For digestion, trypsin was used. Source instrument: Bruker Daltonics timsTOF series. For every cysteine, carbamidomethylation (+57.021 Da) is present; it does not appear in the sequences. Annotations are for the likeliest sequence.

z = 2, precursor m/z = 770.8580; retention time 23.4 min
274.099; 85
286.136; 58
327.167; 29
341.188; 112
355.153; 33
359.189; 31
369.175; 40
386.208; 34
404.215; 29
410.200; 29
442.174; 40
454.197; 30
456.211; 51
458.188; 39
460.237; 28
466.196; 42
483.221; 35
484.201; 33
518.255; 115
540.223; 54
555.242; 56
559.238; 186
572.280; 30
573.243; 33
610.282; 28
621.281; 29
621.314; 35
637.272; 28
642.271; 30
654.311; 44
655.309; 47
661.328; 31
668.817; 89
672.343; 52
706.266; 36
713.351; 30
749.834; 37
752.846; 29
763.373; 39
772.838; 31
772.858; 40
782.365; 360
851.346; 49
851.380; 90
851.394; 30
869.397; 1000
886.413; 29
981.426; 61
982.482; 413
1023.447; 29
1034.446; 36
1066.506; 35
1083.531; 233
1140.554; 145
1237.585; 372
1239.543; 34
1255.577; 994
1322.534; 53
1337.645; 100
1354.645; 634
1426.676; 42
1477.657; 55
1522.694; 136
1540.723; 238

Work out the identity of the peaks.
404.215 y(4); 518.255 y(5); 782.365 y(7); 869.397 y(8); 982.482 y(9); 1083.531 y(10); 1140.554 y(11); 1255.577 y(12); 1354.645 y(13); 713.351 y(14)²⁺; 286.136 b(3); 458.188 b(5); 559.238 b(6); 1023.447 b(10); 386.208 y(4)-H2O; 851.394 y(8)-H2O; 1066.506 y(10)-NH3; 668.817 y(13)-H2O²⁺; 654.311 b(7)-H2O; 359.189 int GTIS; 466.196 int SYTN

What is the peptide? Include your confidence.
- DAVN[Deamidated]GTISYTNEAGK [99%]

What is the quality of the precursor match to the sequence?
The m/z calculates to 770.8599, so the error is -2.5 ppm.

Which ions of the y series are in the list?
y4, y5, y7, y8, y9, y10, y11, y12, y13 and y14.

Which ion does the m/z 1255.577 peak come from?
The identity of the m/z 1255.577 peak is y(12): the last 12 residues (NGTISYTNEAGK), charge 1+.